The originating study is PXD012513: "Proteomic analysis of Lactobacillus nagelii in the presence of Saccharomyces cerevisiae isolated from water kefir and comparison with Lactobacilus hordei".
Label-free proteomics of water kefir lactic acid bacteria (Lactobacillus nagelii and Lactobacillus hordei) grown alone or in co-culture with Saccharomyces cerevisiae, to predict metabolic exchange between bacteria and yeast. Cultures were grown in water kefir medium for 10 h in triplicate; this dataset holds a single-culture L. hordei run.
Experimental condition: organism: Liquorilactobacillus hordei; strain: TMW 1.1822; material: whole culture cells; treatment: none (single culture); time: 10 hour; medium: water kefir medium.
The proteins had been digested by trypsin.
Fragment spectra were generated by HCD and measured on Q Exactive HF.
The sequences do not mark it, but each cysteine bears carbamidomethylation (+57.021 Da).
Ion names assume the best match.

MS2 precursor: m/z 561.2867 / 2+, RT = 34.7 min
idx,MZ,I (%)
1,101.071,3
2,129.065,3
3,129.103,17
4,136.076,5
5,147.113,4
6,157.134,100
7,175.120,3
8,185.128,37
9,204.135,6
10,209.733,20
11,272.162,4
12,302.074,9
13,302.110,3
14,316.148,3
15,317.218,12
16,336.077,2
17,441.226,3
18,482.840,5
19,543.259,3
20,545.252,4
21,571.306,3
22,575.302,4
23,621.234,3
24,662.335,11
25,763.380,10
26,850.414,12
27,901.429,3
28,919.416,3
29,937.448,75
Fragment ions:
  129.103 y1-18
  147.113 y1
  157.134 a2
  185.128 b2
  204.135 y2
  272.162 b3
  317.218 y3
  575.302 y5
  662.335 y6
  763.380 y7
  850.414 y8
  937.448 y9
Candidates, best first:
* AISSTSEEIGK, probability 0.99
Mods: none | Theoretical neutral mass: 1120.5612 Da | Explained intensity: 79% | Cleavages seen: 8 of 10 | Protein match: Chaperonin GroEL (groEL, A0A3Q8CLF6) | Location: 148-158 | Precursor neutral mass: 1120.559 Da | Termini: one end was not made by the enzyme